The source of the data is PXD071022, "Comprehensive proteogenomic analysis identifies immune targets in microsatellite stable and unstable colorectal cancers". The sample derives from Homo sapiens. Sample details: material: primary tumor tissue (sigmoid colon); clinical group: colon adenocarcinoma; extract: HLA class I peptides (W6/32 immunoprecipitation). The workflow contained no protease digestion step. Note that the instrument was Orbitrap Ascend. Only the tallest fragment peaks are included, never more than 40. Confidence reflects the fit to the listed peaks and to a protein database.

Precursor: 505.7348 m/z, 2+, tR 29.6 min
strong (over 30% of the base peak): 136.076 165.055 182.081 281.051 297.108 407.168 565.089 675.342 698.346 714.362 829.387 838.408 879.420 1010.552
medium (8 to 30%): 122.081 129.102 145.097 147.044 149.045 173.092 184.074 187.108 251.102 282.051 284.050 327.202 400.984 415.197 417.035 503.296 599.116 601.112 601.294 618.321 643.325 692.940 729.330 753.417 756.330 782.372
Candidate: MPKGTQADY 99%
Modifications: none | Explained intensity: 35% | Bonds covered: 5 of 8 | Organism: Homo sapiens | Observed mass: 1009.455 Da | Order not fixed by the main ion series: K3-Q6
Peak labels:
m/z 182.081: y1
m/z 297.108: y2
m/z 782.372: y7
m/z 879.420: y8
m/z 643.325: b6
m/z 714.362: b7
m/z 829.387: b8
m/z 415.197: b8++
m/z 136.076: imm. Y